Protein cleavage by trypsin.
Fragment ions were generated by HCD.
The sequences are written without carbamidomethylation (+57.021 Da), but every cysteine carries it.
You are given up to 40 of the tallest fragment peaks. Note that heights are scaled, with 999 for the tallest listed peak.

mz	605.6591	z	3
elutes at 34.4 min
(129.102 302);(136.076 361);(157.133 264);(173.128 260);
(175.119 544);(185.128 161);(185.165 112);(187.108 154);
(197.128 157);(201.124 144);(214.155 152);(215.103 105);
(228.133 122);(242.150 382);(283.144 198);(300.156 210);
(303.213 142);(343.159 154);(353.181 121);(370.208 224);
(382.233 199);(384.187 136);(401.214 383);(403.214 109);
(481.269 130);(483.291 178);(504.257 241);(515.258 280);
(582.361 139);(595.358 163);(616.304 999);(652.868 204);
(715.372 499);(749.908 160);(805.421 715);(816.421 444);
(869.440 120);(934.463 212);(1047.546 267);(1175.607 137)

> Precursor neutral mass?
Taking the proton mass 1.00728 off the m/z and then multiplying by 3 gives 1813.955 Da.

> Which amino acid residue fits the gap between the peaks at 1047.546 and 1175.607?
Here the gap is 128.061, a match for glutamine (Q) with its residue mass of 128.059.

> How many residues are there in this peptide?
Number of residues: 15.

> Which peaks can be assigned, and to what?
  175.119 y1+ +R
  303.213 y2+ +K
  805.421 y6+
  403.214 y6++
  934.463 y7+ +E
  1047.546 y8+ +L
  1175.607 y9+ +Q
  185.128 b2+ +IA
  300.156 b3+ +D
  157.133 a2+
  343.159 internal-DVQ
  370.208 internal-QLQ
  483.291 internal-QLQL

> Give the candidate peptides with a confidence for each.
IADVQLQLEPFEEKR (99%)

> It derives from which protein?
Calcium uniporter protein (A0A068Y265), residues 171 to 185.

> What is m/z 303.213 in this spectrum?
m/z 303.213, ion y2+, the last 2 residues (KR), charge 1+.

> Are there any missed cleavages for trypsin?
The chain stayed uncut after K14, which makes 1.